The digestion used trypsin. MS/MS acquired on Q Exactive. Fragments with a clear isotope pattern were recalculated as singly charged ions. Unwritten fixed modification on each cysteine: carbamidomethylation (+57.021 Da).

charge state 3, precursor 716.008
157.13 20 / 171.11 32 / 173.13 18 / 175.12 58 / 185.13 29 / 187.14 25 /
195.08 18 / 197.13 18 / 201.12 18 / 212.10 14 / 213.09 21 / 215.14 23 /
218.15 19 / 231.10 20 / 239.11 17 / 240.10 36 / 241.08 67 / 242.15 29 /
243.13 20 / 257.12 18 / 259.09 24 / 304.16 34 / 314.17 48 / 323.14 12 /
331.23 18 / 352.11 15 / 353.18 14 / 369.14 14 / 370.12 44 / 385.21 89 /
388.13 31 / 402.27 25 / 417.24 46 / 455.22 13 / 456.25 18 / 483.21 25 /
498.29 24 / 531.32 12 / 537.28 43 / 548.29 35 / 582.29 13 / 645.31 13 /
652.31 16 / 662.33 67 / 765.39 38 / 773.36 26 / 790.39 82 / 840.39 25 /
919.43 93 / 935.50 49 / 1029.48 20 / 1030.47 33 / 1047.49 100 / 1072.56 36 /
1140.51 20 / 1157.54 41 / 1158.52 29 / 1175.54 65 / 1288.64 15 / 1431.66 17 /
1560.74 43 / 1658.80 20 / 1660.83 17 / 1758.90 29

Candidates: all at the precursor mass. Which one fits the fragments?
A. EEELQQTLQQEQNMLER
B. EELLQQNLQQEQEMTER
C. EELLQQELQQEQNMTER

A (EEELQQTLQQEQNMLER).

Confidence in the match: confident
Peak identities: 175.12 is y1, 304.16 is y2, 417.24 is y3, 548.29 is y4, 662.33 is y5, 790.39 is y6, 919.43 is y7, 1047.49 is y8, 1175.54 is y9, 259.09 is b2, 388.13 is b3, 645.31 is y5-NH3, 773.36 is y6-NH3, 1029.48 is y8-H2O, 1030.47 is y8-NH3, 1157.54 is y9-H2O, 1158.52 is y9-NH3, 241.08 is b2-H2O, 370.12 is b3-H2O, 483.21 is b4-H2O, 231.10 is a2, 187.14 is internal TL-CO, 197.13 is internal TL-H2O, 215.14 is internal TL, 242.15 is internal LQ, 243.13 is internal EL, 257.12 is internal QQ